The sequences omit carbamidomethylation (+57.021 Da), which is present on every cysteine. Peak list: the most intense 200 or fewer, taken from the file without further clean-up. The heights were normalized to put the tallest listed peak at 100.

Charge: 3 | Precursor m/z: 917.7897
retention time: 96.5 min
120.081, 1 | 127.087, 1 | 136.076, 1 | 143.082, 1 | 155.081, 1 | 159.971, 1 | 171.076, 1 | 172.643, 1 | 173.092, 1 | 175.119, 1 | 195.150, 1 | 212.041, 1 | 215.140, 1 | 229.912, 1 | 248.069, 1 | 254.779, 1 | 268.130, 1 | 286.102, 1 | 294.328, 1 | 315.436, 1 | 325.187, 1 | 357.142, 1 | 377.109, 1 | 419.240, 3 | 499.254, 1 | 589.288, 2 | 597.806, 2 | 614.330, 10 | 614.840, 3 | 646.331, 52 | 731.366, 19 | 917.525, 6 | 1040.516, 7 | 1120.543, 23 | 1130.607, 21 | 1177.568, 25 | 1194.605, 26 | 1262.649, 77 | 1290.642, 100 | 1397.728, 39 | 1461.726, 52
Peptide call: GP[Oxidation]P[Oxidation]GRP[Oxidation]GLPGADGLP[Oxidation]GPP[Oxidation]GTM[Oxidation]LMLPFR (very low) or GP[Oxidation]P[Oxidation]GRP[Oxidation]GLPGADGLP[Oxidation]GPPGTM[Oxidation]LM[Oxidation]LPFR (very low)
These differ only in where the modification sits.
Precursor neutral mass: 2750.347 Da
Fragment matches for the first candidate: 1290.642 -> b14, 1262.649 -> a14, 646.331 -> y11++, 1461.726 -> y13, 1397.728 -> y13-CH4SO, 1194.605 -> y10, 1177.568 -> b13, 1120.543 -> b12, 1130.607 -> y10-CH4SO, 731.366 -> y13++, 614.330 -> y11-CH4SO++, 419.240 -> y3, 597.806 -> y10++, 589.288 -> b13++, 171.076 -> b2, 268.130 -> int(P[Oxidation]GP), 325.187 -> int(GLPG), 175.119 -> y1, 155.081 -> int(PG), 127.087 -> int(PG-CO), 120.081 -> immonium F, 143.082 -> a2

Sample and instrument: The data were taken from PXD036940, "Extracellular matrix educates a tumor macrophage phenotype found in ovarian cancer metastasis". Source species: Homo sapiens. Decellularized tissue sections; ECM enriched, solubilized in 8 M urea, reduced, alkylated, Lys-C and trypsin digested; label-free nanoUPLC-MS/MS (Orbitrap), Mascot search. The sample: clinical group: ovarian cancer metastasis; extract: ECM enrichment, urea solubilization, trypsin digest. The sample was digested using trypsin. Instrument of acquisition: Q Exactive.